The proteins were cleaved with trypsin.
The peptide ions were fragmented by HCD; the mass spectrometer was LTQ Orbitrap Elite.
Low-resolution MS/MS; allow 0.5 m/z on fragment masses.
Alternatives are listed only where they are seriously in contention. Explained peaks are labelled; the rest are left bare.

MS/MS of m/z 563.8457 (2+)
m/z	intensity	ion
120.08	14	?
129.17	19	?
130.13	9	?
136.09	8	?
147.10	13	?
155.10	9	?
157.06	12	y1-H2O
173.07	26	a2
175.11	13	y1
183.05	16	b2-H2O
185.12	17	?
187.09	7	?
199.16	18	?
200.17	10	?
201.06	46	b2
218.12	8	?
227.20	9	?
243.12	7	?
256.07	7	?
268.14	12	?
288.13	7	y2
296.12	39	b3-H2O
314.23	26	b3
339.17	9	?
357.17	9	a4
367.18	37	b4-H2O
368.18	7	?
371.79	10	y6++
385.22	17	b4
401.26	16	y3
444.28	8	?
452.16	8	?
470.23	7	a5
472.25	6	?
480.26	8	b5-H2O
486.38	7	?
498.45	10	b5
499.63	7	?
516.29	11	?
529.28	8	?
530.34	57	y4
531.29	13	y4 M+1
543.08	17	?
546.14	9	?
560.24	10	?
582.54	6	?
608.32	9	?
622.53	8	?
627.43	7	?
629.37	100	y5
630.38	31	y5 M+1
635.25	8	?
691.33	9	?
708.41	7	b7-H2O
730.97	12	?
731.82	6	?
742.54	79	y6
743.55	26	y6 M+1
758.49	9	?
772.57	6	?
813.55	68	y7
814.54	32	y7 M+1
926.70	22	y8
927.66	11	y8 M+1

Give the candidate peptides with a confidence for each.
EALALVELLR
Estimated confidence: very strong

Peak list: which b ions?
b2, b3, b4 and b5.

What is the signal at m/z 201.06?
What appears at m/z 201.06 is b2, namely the first 2 residues (EA), charge 1+.

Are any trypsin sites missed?
No missed sites.